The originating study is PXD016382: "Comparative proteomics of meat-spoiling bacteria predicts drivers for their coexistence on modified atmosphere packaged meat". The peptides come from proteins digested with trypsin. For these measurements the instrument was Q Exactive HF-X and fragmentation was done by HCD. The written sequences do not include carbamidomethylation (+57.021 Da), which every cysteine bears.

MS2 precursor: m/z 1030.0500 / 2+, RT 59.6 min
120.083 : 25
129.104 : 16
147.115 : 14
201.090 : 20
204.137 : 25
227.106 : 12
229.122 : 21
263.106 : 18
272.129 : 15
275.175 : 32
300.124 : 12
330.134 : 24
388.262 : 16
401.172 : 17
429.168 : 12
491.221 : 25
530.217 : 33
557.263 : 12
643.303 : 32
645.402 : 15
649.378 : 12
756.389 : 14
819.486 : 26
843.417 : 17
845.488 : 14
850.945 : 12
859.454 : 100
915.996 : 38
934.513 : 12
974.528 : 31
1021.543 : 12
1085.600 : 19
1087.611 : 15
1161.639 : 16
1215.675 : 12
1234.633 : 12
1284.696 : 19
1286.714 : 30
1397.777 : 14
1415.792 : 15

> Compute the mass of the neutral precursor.
Multiplying (m/z − 1.00728) by 2 gives a neutral mass of 2058.085 Da.

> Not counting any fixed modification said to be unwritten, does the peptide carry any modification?
Negative.

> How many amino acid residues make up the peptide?
A total of 19 residues.

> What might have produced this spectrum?
IDIPSDEKNLDGLNFLAGK
Match probability: 99%

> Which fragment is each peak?
120.083 = immonium F, 129.104 = y1-H2O, 147.115 = y1, 204.137 = y2, 229.122 = b2, 275.175 = y3, 300.124 = internal-PSD, 388.262 = y4, 429.168 = internal-PSDE, 557.263 = internal-PSDEK, 649.378 = y6, 819.486 = y8, 850.945 = y16-NH3++, 859.454 = y16++, 915.996 = y17++, 934.513 = y9, 1021.543 = parent-NH3++, 1161.639 = y11

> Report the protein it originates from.
Glucose-6-phosphate isomerase (pgi, A0A1D2LA04, Brochothrix thermosphacta), residues 338 to 356.